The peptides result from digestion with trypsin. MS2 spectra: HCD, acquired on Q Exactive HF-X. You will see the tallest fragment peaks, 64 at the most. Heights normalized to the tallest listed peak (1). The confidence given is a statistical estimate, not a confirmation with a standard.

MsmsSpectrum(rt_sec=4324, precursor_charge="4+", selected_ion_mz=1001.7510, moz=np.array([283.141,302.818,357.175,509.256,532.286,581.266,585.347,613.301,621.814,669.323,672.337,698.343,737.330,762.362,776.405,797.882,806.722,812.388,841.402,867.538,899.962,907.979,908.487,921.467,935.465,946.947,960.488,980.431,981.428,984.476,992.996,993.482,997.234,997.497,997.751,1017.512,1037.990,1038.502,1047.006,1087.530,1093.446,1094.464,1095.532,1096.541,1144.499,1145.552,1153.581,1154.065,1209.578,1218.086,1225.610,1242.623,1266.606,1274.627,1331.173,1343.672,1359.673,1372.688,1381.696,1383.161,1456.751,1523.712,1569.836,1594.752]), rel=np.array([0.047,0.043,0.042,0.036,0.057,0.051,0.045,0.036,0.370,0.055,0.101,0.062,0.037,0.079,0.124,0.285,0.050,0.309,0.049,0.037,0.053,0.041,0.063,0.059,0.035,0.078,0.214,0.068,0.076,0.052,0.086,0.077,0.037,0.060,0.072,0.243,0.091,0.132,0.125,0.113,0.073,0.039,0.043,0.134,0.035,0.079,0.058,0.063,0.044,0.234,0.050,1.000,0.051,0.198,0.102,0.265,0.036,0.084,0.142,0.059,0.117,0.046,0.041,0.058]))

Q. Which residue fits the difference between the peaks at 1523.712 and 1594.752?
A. The separation is 71.040, consistent with alanine (A) at residue mass 71.037.

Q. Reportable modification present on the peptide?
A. No.

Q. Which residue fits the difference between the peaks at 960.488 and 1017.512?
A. A residue mass of 57.021, that of glycine (G), matches the observed gap of 57.024.

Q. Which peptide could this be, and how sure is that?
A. HSIQDLSGGSRQQEAPSNLSVNELLTPQGPSPFTQQR
ID confidence: 0.99

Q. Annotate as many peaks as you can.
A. 283.141 is int(PQG); 357.175 is int(IQD); 509.256 is y9++; 532.286 is y4; 581.266 is b5; 613.301 is y11-NH3++; 621.814 is y11++; 669.323 is b19+++; 672.337 is y12++; 698.343 is b20+++; 762.362 is b14++; 776.405 is y6; 797.882 is b15++; 812.388 is b23+++; 921.467 is b26+++; 946.947 is b18++; 960.488 is y8; 997.234 is precursor-H2O++++; 997.497 is precursor-NH3++++; 997.751 is precursor-NH3++++ isotope; 1017.512 is y9; 1037.990 is b20-H2O++; 1038.502 is b20-NH3++; 1047.006 is b20++; 1087.530 is b21-H2O++; 1096.541 is b21++; 1145.552 is y10; 1209.578 is b23-NH3++; 1218.086 is b23++; 1225.610 is y11-NH3; 1242.623 is y11; 1266.606 is b12; 1274.627 is b24++; 1331.173 is b25++; 1343.672 is y12; 1372.688 is b26-H2O++; 1381.696 is b26++; 1456.751 is y13; 1523.712 is b14; 1569.836 is y14; 1594.752 is b15

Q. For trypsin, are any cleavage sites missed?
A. Cleavage did not occur after R11; the total is 1.